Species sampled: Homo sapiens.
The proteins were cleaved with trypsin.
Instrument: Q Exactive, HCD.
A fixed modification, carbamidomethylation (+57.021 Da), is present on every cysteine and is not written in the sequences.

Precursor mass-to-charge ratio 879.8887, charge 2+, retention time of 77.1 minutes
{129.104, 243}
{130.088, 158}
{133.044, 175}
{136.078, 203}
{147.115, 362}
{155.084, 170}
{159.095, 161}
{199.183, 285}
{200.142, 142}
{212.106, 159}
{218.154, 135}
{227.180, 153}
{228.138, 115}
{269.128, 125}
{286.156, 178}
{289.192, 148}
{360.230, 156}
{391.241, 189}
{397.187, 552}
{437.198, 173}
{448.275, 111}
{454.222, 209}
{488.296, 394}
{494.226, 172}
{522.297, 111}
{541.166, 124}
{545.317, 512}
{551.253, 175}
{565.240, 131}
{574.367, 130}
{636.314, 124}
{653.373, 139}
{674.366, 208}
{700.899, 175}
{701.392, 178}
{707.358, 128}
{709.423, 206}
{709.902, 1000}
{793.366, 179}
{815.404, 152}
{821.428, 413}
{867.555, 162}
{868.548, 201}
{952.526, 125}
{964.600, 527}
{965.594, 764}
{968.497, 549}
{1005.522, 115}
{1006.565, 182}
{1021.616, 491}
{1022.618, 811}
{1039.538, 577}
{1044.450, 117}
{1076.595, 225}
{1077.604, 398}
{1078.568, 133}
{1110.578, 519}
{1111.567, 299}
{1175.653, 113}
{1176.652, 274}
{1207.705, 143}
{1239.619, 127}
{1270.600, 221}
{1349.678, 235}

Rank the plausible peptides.
GSDDNCAAFFEGPPFK
Match confidence: 99%

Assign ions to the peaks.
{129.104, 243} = y1-H2O
{130.088, 158} = y1-NH3
{133.044, 175} = Imm-C(cam)
{136.078, 203} = none
{147.115, 362} = y1
{155.084, 170} = none
{159.095, 161} = none
{199.183, 285} = none
{200.142, 142} = none
{212.106, 159} = none
{218.154, 135} = none
{227.180, 153} = none
{228.138, 115} = none
{269.128, 125} = none
{286.156, 178} = none
{289.192, 148} = none
{360.230, 156} = none
{391.241, 189} = y3
{397.187, 552} = none
{437.198, 173} = none
{448.275, 111} = none
{454.222, 209} = none
{488.296, 394} = y4
{494.226, 172} = none
{522.297, 111} = none
{541.166, 124} = none
{545.317, 512} = y5
{551.253, 175} = none
{565.240, 131} = none
{574.367, 130} = none
{636.314, 124} = none
{653.373, 139} = none
{674.366, 208} = y6
{700.899, 175} = none
{701.392, 178} = none
{707.358, 128} = none
{709.423, 206} = none
{709.902, 1000} = none
{793.366, 179} = none
{815.404, 152} = none
{821.428, 413} = y7
{867.555, 162} = none
{868.548, 201} = none
{952.526, 125} = none
{964.600, 527} = none
{965.594, 764} = none
{968.497, 549} = y8
{1005.522, 115} = none
{1006.565, 182} = none
{1021.616, 491} = none
{1022.618, 811} = none
{1039.538, 577} = y9
{1044.450, 117} = none
{1076.595, 225} = none
{1077.604, 398} = none
{1078.568, 133} = none
{1110.578, 519} = y10
{1111.567, 299} = none
{1175.653, 113} = none
{1176.652, 274} = none
{1207.705, 143} = none
{1239.619, 127} = none
{1270.600, 221} = y11
{1349.678, 235} = none